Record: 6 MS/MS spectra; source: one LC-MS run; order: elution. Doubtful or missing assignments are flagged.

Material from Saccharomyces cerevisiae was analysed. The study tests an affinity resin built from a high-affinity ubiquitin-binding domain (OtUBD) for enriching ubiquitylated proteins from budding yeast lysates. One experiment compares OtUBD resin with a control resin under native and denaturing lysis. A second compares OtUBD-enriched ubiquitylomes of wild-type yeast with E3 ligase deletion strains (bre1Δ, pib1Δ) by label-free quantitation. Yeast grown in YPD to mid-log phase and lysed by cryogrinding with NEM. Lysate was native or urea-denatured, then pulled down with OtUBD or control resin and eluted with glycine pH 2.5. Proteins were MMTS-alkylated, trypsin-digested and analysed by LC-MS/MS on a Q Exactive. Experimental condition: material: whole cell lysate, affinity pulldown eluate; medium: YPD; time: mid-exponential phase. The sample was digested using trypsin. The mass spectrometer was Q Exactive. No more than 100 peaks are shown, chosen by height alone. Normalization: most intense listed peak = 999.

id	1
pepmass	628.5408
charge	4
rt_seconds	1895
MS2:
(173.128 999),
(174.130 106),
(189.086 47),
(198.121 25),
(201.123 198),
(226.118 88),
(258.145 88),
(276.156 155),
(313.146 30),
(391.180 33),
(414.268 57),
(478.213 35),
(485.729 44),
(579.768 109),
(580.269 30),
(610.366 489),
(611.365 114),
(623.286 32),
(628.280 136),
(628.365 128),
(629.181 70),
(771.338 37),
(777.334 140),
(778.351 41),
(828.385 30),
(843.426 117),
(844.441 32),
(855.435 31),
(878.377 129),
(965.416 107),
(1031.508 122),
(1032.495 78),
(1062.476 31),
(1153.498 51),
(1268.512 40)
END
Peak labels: 276.156 y2 +EK | 391.180 y3 +N[Deamidated] | 478.213 y4 +S | 777.334 y7 +GNQ | 878.377 y8 +T | 965.416 y9 +S | 1153.498 y11 +ST | 1268.512 y12 +D | 201.123 b2 +SL | 258.145 y2-H2O | 173.128 a2 | 189.086 int ST | 226.118 int PQ | 174.130 a2 iso1
Best match: SLSTPQREESKDSTSTGNQSN[Deamidated]EK - 90%
Theoretical neutral mass: 2510.1368 Da
Precursor error: -1.1 ppm
Intensity explained: 55%
Cleavages seen: 9 of 22
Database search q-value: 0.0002
Observed mass: 2510.134 Da

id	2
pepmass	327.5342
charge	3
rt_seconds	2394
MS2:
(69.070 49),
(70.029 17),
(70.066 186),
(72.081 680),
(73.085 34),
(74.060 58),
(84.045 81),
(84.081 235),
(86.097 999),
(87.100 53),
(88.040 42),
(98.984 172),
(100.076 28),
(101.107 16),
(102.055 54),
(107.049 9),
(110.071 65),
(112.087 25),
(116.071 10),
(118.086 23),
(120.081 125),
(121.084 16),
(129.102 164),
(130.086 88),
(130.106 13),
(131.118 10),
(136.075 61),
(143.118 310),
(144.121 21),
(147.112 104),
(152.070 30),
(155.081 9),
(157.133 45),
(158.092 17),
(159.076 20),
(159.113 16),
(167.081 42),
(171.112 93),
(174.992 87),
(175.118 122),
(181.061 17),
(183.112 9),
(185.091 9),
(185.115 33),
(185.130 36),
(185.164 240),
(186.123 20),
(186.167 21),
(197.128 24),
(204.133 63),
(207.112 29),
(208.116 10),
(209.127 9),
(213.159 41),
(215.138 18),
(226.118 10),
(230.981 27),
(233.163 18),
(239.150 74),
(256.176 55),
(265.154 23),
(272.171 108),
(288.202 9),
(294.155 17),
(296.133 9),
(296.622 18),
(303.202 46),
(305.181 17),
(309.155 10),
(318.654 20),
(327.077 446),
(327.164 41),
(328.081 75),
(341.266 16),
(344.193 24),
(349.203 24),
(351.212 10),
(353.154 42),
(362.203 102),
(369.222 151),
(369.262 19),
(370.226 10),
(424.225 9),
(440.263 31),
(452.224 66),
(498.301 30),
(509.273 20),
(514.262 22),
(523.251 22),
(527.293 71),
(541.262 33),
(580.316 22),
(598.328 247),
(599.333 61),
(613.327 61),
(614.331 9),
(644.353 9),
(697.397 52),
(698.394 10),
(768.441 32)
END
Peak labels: 175.118 y1 +R | 272.171 y2 +P | 369.222 y3 +P | 185.115 y3++ | 440.263 y4 +A | 527.293 y5 +S | 697.397 y7 +GI | 349.203 y7++ | 768.441 y8 +A | 213.159 b2 +VL | 158.092 y1-NH3 | 351.212 y3-H2O | 185.164 a2 | 143.118 int GI-CO | 157.133 int LA-CO | 159.076 int SA | 171.112 int GI | 185.130 int LA | 70.066 Imm-P | 72.081 Imm-V | 86.097 Imm-L/I | 112.087 Imm-R-NH3 | 73.085 Imm-V iso1 | 87.100 Imm-L/I iso1 | 144.121 int GI-CO iso1 | 186.167 a2 iso1 | 370.226 y3 iso1
Best match: VLAGISAPPR - 75% / something unlisted - 25%
Observed mass: 979.581 Da

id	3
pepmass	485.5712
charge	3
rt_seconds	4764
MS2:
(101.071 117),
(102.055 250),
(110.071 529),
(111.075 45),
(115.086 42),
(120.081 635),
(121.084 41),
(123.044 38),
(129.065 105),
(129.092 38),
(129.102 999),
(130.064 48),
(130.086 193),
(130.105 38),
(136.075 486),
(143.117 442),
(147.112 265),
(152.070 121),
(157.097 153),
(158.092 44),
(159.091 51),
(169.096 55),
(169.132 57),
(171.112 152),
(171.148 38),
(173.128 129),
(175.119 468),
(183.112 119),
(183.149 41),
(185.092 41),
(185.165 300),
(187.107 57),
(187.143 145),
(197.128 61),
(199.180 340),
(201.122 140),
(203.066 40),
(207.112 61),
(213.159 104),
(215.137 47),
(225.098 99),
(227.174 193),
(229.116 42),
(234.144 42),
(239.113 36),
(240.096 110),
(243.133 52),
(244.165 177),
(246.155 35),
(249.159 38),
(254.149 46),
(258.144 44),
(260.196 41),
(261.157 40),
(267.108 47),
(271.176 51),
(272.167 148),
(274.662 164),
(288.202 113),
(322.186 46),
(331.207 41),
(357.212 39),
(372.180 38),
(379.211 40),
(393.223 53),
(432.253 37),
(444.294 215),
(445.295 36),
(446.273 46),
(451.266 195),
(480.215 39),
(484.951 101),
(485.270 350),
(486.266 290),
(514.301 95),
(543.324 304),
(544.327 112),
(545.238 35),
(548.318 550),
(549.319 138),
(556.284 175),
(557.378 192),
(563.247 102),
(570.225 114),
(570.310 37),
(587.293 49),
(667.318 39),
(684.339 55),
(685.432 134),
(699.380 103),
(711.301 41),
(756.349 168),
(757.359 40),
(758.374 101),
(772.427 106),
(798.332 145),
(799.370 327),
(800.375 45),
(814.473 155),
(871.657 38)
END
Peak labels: 175.119 y1 +R | 288.202 y2 +L | 451.266 y3 +Y | 548.318 y4 +P | 274.662 y4++ | 563.247 b5 | 158.092 y1-NH3 | 271.176 y2-NH3 | 545.238 b5-H2O | 102.055 Imm-E | 136.075 Imm-Y | 549.319 y4 iso1
Best match: KMSSELDDPYLR picked at isotope +1 - 85% / something unlisted - 15%
Theoretical neutral mass: 1452.6919 Da
Intensity explained: 19%
Cleavages seen: 5 of 11
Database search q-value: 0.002
Observed mass: 1453.692 Da (M+1 peak)

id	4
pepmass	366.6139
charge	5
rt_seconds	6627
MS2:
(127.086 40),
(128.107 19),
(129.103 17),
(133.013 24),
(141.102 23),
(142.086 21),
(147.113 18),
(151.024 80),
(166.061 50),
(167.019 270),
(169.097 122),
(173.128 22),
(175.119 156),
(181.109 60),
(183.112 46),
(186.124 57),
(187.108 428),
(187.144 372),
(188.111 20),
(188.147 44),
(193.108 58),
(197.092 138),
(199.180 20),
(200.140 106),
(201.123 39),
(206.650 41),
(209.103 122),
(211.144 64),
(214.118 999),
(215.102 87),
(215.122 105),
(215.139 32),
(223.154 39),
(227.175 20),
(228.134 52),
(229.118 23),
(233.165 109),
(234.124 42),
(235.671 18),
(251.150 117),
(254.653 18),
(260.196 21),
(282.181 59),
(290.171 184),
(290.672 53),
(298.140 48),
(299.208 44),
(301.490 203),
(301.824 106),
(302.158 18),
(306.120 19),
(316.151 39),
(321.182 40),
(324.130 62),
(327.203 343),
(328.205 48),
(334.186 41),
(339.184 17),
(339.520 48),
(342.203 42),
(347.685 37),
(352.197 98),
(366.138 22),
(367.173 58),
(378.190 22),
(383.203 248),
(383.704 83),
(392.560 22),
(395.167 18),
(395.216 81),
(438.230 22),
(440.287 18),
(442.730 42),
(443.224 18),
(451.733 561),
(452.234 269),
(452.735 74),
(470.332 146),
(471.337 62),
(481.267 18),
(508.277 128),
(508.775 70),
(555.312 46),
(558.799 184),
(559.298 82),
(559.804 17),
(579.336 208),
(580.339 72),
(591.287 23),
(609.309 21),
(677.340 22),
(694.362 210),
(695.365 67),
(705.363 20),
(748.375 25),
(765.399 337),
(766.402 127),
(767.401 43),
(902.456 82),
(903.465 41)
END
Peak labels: no ion series assigned
Best match: unassigned
Observed mass: 1828.033 Da

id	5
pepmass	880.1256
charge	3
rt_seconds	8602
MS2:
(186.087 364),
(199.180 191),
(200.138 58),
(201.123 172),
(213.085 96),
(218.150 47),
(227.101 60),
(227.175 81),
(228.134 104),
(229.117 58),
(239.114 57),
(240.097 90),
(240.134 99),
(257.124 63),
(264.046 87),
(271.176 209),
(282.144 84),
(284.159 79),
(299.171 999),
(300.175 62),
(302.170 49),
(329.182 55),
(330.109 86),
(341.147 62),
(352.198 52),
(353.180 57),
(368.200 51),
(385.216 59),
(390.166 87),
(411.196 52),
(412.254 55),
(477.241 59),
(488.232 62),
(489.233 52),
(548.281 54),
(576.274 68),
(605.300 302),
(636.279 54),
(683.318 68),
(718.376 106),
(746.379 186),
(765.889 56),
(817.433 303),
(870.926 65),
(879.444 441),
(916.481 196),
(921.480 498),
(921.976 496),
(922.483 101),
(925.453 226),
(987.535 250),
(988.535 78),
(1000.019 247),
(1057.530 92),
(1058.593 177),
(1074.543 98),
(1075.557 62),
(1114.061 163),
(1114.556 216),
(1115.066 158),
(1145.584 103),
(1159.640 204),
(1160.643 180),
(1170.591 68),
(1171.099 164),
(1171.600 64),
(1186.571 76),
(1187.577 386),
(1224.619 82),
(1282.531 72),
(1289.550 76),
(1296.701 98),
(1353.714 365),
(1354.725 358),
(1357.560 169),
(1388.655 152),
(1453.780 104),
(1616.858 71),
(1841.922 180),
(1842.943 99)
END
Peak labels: 477.241 y5 | 548.281 y6 +A | 605.300 y7 +G | 718.376 y8 +I | 1058.593 y12 | 1159.640 y13 +T | 1296.701 y14 +H | 1353.714 y15 +G | 921.480 y19++ | 1114.061 y23++ | 1170.591 y24++ +I | 186.087 b2 +NA | 299.171 b3 +L | 412.254 b4 +I | 1186.571 b11 | 282.144 b3-NH3 | 271.176 a3 | 199.180 int LI-CO | 200.138 int IN-CO | 227.101 int PE | 227.175 int LI | 228.134 int IN | 239.114 int HT | 390.166 int PEY | 489.233 int VPEY | 683.318 int PEYVGH | 300.175 b3 iso1 | 921.976 y19++ iso1 | 922.483 y19++ iso2 | 1114.556 y23++ iso1 | 1115.066 y23++ iso2 | 1160.643 y13 iso1 | 1171.099 y24++ iso1 | 1171.600 y24++ iso2 | 1354.725 y15 iso1
Best match: NALINN[Deamidated]GVPEYVGHTAGLVIGAGGTSR - 75% / NALIN[Deamidated]NGVPEYVGHTAGLVIGAGGTSR - 15%
Observed mass: 2637.355 Da

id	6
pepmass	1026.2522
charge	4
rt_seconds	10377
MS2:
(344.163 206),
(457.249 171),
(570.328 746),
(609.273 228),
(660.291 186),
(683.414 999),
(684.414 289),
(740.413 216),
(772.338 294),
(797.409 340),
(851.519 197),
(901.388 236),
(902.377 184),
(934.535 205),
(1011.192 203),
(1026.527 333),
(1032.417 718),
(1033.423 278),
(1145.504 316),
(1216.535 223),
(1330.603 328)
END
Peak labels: 609.273 y5 | 772.338 y6 +Y | 901.388 y7 +E | 1032.417 y8 +M | 1145.504 y9 +L | 1216.535 y10 +A | 1330.603 y11 +N | 457.249 b4 | 570.328 b5 +L | 683.414 b6 +I | 851.519 b8 +PA | 934.535 b9-H2O | 344.163 int PM[Oxidation]V | 684.414 b6 iso1 | 1033.423 y8 iso1
Best match: IPM[Oxidation]VLIPATLSNNVPGTEYSLGSDTALNALMEYC[Methylthio]DVVK picked at isotope +1 - 75% / IPM[Oxidation]VLIPATLSNN[Deamidated]VPGTEYSLGSDTALNALMEYC[Methylthio]DVVK - 5% / IPM[Oxidation]VLIPATLSN[Deamidated]NVPGTEYSLGSDTALNALMEYC[Methylthio]DVVK - 5% / something unlisted - 15%
Observed mass: 4100.980 Da (M+1 peak)